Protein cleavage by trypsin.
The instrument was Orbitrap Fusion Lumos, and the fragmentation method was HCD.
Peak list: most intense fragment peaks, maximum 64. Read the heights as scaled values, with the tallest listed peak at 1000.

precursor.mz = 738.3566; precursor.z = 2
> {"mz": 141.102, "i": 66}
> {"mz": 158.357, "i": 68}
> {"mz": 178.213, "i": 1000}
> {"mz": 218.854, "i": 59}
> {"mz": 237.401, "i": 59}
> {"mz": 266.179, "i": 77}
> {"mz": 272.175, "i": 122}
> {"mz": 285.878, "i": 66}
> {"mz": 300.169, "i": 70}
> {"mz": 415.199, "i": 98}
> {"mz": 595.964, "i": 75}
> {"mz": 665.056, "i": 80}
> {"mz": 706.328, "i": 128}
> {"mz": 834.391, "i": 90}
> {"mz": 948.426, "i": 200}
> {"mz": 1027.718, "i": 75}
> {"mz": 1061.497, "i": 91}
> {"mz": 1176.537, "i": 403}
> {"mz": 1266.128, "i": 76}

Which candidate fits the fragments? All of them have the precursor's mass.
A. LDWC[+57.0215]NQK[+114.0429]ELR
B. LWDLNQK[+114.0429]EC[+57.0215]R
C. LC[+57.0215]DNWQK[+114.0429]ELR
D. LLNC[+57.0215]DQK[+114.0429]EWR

B. The matched b and y ions number 2 for A, 7 for B, 0 for C and 0 for D.

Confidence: confident
Assigned peaks:
272.18 → a2
300.17 → b2
415.20 → b3
706.33 → y4
834.39 → y5
948.43 → y6
1061.50 → y7
1176.54 → y8